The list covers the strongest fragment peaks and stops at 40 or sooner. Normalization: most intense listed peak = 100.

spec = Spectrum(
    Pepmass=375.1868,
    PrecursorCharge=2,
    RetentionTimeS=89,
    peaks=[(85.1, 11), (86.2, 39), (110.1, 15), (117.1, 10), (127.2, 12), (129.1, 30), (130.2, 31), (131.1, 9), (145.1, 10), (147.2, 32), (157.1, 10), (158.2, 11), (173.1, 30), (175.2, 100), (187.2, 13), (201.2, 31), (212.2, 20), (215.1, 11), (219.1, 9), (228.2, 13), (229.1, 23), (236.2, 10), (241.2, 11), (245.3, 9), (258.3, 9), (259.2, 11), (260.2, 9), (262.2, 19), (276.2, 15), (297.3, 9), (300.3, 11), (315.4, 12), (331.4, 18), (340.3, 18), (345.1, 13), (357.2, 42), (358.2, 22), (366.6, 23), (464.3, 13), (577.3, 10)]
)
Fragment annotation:
  147.2 y1+
  276.2 y2+
  229.1 b2+
  300.3 b3+
  129.1 y1-H2O+
  201.2 a2+
Best candidate: LDASSEK (0.55); LSSGEEK (0.05); anything else (0.40)

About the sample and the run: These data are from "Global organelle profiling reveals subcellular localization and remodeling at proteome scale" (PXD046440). The study covers Homo sapiens and Human coronavirus OC43. The study maps the subcellular location of human proteins by immuno-capture of organelles and subcellular structures from HEK293 cells carrying CRISPR-introduced endogenous tags, followed by mass spectrometry. It also profiles how protein localization changes after infection with coronavirus OC43. A centrifugation-based nuclear/organelle/cytosol fractionation complements the immunoprecipitations. The sample: strain: HEK293; material: cells. The enzyme used for digestion was trypsin. Instrument: Orbitrap Fusion Lumos (fragmentation by HCD). MS2 resolution: low (0.5 m/z tolerance).